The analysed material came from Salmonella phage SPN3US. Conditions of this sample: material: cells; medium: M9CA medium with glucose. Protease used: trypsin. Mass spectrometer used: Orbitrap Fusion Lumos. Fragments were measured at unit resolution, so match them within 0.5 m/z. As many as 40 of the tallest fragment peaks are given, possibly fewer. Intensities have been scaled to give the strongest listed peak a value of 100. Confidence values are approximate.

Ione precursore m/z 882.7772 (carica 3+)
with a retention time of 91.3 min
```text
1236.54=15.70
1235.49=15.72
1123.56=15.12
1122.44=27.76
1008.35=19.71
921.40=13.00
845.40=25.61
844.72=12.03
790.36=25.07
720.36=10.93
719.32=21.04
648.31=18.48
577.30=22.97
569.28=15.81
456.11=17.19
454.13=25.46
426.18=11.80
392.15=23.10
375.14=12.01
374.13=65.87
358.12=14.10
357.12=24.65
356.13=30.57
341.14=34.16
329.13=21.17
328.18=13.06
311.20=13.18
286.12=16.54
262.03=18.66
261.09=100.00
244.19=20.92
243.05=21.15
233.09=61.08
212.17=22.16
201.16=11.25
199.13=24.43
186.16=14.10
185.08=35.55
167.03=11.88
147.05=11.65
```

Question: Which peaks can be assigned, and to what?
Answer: 147.05: y1, 392.15: y4, 577.30: y5, 648.31: y6, 719.32: y7, 790.36: y8, 921.40: y9, 1008.35: y10, 1122.44: y11, 1235.49: y12, 845.40: y16^2, 261.09: b2, 374.13: b3, 243.05: b2-H2O, 356.13: b3-H2O, 233.09: a2, 720.36: y7+i, 1123.56: y11+i

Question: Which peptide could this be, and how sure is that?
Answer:
  EMLIADGIDPNELLNSMAAAK(cam)SGTK	0.90

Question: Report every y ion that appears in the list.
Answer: y1, y4, y5, y6, y7, y8, y9, y10, y11, y12 and y16.

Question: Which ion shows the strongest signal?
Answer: You are looking at b2 at m/z 261.09, which corresponds to the first 2 residues (EM), charge 1+.